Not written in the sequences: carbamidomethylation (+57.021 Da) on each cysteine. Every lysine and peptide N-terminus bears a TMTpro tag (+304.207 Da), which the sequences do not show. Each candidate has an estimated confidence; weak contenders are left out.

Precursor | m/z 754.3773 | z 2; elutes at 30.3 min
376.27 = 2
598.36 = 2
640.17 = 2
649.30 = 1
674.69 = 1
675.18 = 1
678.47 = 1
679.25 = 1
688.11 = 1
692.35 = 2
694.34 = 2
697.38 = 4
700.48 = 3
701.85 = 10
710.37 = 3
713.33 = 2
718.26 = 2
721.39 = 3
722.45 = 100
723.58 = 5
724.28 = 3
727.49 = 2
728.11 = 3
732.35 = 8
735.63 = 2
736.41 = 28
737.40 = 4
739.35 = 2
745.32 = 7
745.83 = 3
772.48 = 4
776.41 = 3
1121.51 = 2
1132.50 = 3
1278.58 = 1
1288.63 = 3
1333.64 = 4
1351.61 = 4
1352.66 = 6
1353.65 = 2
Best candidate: ASGQQPM[Oxidation]TPDR
Certainty: very likely, 90%
Other contenders: -
Elemental formula: C55[13C]7H103N17[15N]2O22S
Monoisotopic mass: 1506.7421 Da
Error: -1.4 ppm
Intensity explained: 11%
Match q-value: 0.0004
Measured neutral mass: 1506.740 Da
Residues whose order the peaks leave open: S2-Q5, P6-T8, P9-D10
Fragment assignments:
m/z 732.35: y6
m/z 1132.50: y10
m/z 776.41: b5
m/z 1121.51: b8 +PM[Oxidation]T
m/z 1333.64: b10 +PD
m/z 745.32: parent-H2O 2+

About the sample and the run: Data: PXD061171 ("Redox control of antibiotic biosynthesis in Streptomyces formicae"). Source species: Streptomyces formicae. The sample: material: whole-cell biomass; medium: SFM agar; time: 5 days growth. Digestion protease: trypsin. Data were collected with CID fragmentation on Orbitrap Eclipse. The fragment scans are low resolution (about ±0.5 m/z).